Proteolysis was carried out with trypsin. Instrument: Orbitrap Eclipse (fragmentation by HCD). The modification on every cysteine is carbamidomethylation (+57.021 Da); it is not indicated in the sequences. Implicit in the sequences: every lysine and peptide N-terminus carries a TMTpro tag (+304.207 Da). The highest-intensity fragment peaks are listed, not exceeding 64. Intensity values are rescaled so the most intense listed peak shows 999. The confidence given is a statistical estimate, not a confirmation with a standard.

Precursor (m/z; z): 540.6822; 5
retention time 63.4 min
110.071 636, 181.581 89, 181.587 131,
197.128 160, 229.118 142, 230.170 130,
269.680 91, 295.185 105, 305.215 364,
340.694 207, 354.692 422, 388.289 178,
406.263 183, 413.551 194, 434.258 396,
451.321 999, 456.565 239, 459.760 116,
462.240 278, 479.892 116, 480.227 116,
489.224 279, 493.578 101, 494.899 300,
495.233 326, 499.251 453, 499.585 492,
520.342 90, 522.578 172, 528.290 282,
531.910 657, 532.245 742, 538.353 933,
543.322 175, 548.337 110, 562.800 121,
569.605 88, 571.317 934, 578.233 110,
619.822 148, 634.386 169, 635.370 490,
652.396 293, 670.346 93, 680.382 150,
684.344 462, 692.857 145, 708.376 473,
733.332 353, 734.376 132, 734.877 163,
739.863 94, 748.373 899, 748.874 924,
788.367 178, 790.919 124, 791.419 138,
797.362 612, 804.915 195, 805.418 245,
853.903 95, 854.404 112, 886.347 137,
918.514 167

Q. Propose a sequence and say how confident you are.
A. EHHPIHS[Phospho]NEQIVELNSK
Est. probability: 0.99
Competing matches: n/a

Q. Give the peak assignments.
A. y1 451.32 | y2 538.35 | y2(2+) 269.68 | y3 652.40 | b1 434.26 | b2 571.32 | b3 708.38 | b3(2+) 354.69 | b5 918.51 | b5(2+) 459.76 | b6(2+) 528.29 | b9(2+) 733.33 | b9(3+) 489.22 | b10(2+) 797.36 | b10(3+) 531.91 | b11(2+) 853.90 | b11(3+) 569.61 | y2-H2O 520.34 | y3-H2O 634.39 | y3-NH3 635.37 | b7-H3PO4(2+) 562.80 | b8-H3PO4(2+) 619.82 | b9-H3PO4(2+) 684.34 | b10-H3PO4(2+) 748.37 | b11-H3PO4(2+) 804.92 | a1 406.26 | a2 543.32 | a3 680.38 | int VE 229.12 | immonium H 110.07 | intact tag 305.22 | b10(3+) M+1 532.25 | b10-H3PO4(2+) M+1 748.87 | b11-H3PO4(2+) M+1 805.42 | b11(2+) M+1 854.40

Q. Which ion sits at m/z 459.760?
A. m/z 459.760 is b5(2+): the first 5 residues (EHHPI), charge 2+.

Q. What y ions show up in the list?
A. y1, y2 and y3.

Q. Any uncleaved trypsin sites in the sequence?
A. Zero.